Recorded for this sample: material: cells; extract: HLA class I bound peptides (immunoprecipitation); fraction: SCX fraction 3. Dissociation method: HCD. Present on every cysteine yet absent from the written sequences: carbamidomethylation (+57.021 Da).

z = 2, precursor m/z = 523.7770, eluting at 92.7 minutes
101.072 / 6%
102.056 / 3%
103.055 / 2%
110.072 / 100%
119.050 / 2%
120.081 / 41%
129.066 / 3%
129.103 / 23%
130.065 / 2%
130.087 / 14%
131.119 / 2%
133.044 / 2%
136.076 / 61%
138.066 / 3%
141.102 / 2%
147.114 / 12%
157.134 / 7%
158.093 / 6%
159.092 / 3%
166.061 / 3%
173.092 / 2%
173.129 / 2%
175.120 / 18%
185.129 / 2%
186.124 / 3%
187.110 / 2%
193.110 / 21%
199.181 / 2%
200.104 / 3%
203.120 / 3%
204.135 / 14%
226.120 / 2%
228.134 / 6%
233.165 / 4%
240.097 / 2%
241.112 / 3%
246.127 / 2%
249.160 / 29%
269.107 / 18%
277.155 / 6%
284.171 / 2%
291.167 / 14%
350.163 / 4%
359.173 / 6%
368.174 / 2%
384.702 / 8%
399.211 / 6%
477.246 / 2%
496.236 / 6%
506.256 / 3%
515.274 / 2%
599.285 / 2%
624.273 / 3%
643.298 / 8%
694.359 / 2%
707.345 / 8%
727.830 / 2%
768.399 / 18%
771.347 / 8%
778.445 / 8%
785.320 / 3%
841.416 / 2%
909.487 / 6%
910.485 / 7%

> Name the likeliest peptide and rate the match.
HMVQFLSGK
How sure: 99%

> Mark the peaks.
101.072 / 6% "immonium Q"
102.056 / 3% "unknown"
103.055 / 2% "unknown"
110.072 / 100% "immonium H"
119.050 / 2% "unknown"
120.081 / 41% "immonium F"
129.066 / 3% "unknown"
129.103 / 23% "y1-H2O"
130.065 / 2% "unknown"
130.087 / 14% "y1-NH3"
131.119 / 2% "unknown"
133.044 / 2% "unknown"
136.076 / 61% "unknown"
138.066 / 3% "unknown"
141.102 / 2% "unknown"
147.114 / 12% "y1"
157.134 / 7% "unknown"
158.093 / 6% "unknown"
159.092 / 3% "unknown"
166.061 / 3% "unknown"
173.092 / 2% "unknown"
173.129 / 2% "unknown"
175.120 / 18% "unknown"
185.129 / 2% "unknown"
186.124 / 3% "y2-H2O"
187.110 / 2% "y2-NH3"
193.110 / 21% "unknown"
199.181 / 2% "unknown"
200.104 / 3% "unknown"
203.120 / 3% "unknown"
204.135 / 14% "y2"
226.120 / 2% "unknown"
228.134 / 6% "internal-VQ"
233.165 / 4% "unknown"
240.097 / 2% "unknown"
241.112 / 3% "a2"
246.127 / 2% "unknown"
249.160 / 29% "unknown"
269.107 / 18% "b2"
277.155 / 6% "unknown"
284.171 / 2% "unknown"
291.167 / 14% "y3"
350.163 / 4% "b3-H2O"
359.173 / 6% "internal-MVQ"
368.174 / 2% "b3"
384.702 / 8% "unknown"
399.211 / 6% "unknown"
477.246 / 2% "unknown"
496.236 / 6% "b4"
506.256 / 3% "unknown"
515.274 / 2% "unknown"
599.285 / 2% "unknown"
624.273 / 3% "unknown"
643.298 / 8% "b5"
694.359 / 2% "unknown"
707.345 / 8% "unknown"
727.830 / 2% "unknown"
768.399 / 18% "unknown"
771.347 / 8% "unknown"
778.445 / 8% "y7"
785.320 / 3% "unknown"
841.416 / 2% "unknown"
909.487 / 6% "y8"
910.485 / 7% "y8 isotope"